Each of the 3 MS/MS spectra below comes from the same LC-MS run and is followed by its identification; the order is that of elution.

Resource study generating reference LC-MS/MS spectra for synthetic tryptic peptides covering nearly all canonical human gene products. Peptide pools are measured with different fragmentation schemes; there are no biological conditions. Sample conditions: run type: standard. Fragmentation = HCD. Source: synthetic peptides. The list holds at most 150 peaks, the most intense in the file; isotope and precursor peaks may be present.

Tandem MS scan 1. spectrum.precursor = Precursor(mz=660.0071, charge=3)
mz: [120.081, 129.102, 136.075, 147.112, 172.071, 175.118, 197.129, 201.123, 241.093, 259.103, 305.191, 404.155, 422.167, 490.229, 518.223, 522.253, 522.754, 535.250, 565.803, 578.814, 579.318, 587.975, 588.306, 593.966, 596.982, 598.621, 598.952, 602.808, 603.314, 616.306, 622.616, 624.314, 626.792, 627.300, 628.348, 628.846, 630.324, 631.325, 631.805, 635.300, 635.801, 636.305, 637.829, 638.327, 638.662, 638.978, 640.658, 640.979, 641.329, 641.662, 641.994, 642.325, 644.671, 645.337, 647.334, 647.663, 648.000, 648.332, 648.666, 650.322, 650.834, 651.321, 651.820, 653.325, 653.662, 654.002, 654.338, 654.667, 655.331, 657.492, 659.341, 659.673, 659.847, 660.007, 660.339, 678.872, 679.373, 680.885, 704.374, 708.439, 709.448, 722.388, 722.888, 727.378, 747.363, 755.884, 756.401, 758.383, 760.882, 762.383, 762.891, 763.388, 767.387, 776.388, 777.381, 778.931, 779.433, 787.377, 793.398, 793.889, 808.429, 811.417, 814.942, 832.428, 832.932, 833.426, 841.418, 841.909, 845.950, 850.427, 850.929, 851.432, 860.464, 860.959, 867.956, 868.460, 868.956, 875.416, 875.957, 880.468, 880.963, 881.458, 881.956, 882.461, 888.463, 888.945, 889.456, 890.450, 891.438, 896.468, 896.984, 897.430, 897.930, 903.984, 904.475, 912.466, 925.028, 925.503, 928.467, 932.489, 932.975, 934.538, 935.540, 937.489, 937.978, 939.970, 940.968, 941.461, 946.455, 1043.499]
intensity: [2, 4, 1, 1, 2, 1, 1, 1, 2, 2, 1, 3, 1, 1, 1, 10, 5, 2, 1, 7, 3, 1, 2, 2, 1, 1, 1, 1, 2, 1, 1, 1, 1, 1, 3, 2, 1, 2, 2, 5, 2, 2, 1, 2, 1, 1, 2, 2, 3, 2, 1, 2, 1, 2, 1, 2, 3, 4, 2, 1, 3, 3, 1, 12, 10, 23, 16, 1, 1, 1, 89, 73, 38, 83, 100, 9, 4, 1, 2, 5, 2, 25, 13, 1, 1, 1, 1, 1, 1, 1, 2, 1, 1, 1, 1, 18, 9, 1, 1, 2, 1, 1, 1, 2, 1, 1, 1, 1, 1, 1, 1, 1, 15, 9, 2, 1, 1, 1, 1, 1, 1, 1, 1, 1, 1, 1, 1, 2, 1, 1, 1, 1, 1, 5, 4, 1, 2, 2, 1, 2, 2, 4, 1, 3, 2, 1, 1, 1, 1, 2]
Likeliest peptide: NGSYLSTVPTARLWAADR [confident]
Bonds covered: 9 of 17
Marked peaks: immonium Y = 136.075 | b2 = 172.071 | y1 = 175.118 | int VP = 197.129 | int LS = 201.123 | b3-18 = 241.093 | b3 = 259.103 | b4-18 = 404.155 | b4 = 422.167 | b5-17 = 518.223 | b5 = 535.250 | y10(2+) = 578.814 | y10(2+) M+1 = 579.318 | y11(2+) = 628.348 | y11(2+) M+1 = 628.846 | prec-18(3+) = 654.002 | prec-18(3+) M+1 = 654.338 | prec-18(3+) M+2 = 654.667 | prec(3+) = 660.007 | prec(3+) M+1 = 660.339 | y12(2+) = 678.872 | y12(2+) M+1 = 679.373 | y13(2+) = 722.388 | y13(2+) M+1 = 722.888 | y14(2+) = 778.931 | y14(2+) M+1 = 779.433 | y15(2+) = 860.464 | y15(2+) M+1 = 860.959 | y16(2+) = 903.984 | y17(2+) = 932.489

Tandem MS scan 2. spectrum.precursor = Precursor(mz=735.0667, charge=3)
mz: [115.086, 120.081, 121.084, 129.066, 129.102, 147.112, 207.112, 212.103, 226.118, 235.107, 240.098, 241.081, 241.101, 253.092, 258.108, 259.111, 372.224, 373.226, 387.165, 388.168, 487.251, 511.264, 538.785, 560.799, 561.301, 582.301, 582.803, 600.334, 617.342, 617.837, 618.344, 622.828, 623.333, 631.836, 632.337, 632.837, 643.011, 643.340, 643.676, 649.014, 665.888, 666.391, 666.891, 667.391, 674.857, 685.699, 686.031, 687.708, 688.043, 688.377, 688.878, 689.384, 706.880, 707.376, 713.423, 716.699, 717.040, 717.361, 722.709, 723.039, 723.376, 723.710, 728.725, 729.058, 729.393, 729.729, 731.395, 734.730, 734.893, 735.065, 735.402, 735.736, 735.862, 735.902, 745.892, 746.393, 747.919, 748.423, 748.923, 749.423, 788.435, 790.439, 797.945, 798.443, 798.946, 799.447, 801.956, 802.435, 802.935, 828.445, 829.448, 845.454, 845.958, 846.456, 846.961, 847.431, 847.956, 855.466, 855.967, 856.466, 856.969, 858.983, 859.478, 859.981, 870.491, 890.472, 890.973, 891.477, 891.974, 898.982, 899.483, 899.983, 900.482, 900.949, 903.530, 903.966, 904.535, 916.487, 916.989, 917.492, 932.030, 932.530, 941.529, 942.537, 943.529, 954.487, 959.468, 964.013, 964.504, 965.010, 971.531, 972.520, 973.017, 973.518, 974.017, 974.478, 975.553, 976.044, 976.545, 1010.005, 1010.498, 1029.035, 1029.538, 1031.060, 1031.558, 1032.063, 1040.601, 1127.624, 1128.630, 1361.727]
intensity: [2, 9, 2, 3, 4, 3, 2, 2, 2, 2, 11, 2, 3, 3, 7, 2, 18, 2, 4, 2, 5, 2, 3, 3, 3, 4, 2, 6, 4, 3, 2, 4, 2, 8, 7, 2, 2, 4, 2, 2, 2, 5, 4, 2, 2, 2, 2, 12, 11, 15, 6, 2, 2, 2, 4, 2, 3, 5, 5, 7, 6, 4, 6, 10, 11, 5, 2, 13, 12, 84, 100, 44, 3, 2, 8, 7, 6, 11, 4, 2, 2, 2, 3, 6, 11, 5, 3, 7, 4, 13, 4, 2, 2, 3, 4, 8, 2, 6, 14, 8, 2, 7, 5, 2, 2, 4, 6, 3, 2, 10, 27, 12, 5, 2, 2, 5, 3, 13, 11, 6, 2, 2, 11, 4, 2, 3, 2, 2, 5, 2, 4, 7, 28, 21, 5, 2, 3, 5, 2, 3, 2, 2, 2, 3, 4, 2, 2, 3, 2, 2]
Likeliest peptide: AAPSHHKISFSVLDILDPQK [confident]
Bonds covered: 13 of 19
Marked peaks: a2 = 115.086 | immonium F = 120.081 | immonium F M+1 = 121.084 | y1-18 = 129.102 | y1 = 147.112 | y3 = 372.224 | y3 M+1 = 373.226 | y4 = 487.251 | b10(2+) = 538.785 | b11(2+) = 582.301 | b11(2+) M+1 = 582.803 | y5 = 600.334 | b12-18(2+) = 622.828 | b12-18(2+) M+1 = 623.333 | b12(2+) = 631.836 | b12(2+) M+1 = 632.337 | b12(2+) M+2 = 632.837 | y18(3+) = 687.708 | y18(3+) M+1 = 688.043 | y18(3+) M+2 = 688.377 | y6 = 713.423 | prec-18(3+) = 729.058 | prec-18(3+) M+1 = 729.393 | prec-18(3+) M+2 = 729.729 | prec(3+) = 735.065 | prec(3+) M+1 = 735.402 | prec(3+) M+2 = 735.736 | b14(2+) = 745.892 | b14(2+) M+1 = 746.393 | y14(2+) = 801.956 | b15(2+) = 802.435 | b15(2+) M+1 = 802.935 | y7 = 828.445 | y7 M+1 = 829.448 | b16(2+) = 858.983 | b16(2+) M+1 = 859.478 | b16(2+) M+2 = 859.981 | y15(2+) = 870.491 | b17(2+) = 916.487 | b17(2+) M+1 = 916.989 | b17(2+) M+2 = 917.492 | y8 = 941.529 | y8 M+1 = 942.537 | b19(2+) = 1029.035 | b19(2+) M+1 = 1029.538 | y18(2+) = 1031.060 | y18(2+) M+1 = 1031.558 | y18(2+) M+2 = 1032.063 | y9 = 1040.601 | y10 = 1127.624 | y10 M+1 = 1128.630 | y12 = 1361.727

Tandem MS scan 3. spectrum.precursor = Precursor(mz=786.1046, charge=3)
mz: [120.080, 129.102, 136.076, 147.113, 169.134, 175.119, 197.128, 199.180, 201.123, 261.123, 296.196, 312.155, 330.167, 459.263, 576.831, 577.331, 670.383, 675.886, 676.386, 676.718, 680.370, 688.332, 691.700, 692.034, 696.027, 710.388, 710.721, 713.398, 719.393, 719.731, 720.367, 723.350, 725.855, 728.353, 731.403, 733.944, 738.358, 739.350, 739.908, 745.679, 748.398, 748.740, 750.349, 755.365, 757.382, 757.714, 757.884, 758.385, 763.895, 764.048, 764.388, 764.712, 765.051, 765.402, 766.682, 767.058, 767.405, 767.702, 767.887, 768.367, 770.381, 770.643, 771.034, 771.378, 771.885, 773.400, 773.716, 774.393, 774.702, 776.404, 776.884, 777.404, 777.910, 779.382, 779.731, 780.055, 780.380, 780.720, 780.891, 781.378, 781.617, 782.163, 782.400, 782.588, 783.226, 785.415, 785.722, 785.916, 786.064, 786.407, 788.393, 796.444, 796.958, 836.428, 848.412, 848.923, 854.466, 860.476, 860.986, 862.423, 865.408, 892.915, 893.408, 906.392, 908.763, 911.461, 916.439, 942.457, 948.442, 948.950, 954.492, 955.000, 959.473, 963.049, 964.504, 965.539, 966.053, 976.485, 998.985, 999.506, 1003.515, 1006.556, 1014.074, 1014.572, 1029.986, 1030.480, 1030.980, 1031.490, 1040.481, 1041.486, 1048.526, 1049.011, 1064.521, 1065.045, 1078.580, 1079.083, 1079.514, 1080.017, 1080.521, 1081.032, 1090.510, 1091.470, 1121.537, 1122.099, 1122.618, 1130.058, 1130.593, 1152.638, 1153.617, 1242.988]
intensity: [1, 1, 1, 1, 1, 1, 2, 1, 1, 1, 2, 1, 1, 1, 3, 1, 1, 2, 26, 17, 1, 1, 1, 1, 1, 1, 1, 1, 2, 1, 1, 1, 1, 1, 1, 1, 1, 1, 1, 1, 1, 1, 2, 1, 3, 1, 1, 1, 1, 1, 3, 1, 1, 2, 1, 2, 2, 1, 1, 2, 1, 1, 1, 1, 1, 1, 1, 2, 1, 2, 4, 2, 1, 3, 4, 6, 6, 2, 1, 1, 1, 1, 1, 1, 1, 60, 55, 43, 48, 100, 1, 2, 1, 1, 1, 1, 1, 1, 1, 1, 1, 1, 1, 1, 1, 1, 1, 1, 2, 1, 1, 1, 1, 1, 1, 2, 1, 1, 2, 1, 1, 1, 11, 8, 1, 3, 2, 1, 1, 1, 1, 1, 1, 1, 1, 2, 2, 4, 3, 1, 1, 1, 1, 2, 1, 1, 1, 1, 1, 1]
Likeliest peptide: LSEPPLQLQPTPPLQLKWDR [confident]
Bonds covered: 10 of 19
Marked peaks: y1 = 175.119 | b2 = 201.123 | b3-18 = 312.155 | b3 = 330.167 | y9(2+) = 576.831 | y9(2+) M+1 = 577.331 | y11(2+) = 675.886 | y17(3+) = 676.386 | y17(3+) M+1 = 676.718 | y18(3+) = 719.393 | y18(3+) M+1 = 719.731 | y12-17(2+) = 731.403 | y12(2+) = 739.908 | b7-17 = 748.398 | b7 = 765.402 | y13(2+) = 796.444 | y14(2+) = 860.476 | y16(2+) = 965.539 | b9 = 1006.556 | y17(2+) = 1014.074 | y17(2+) M+1 = 1014.572 | y18(2+) = 1078.580 | y18(2+) M+1 = 1079.083 | y19(2+) = 1122.099 | y9 = 1152.638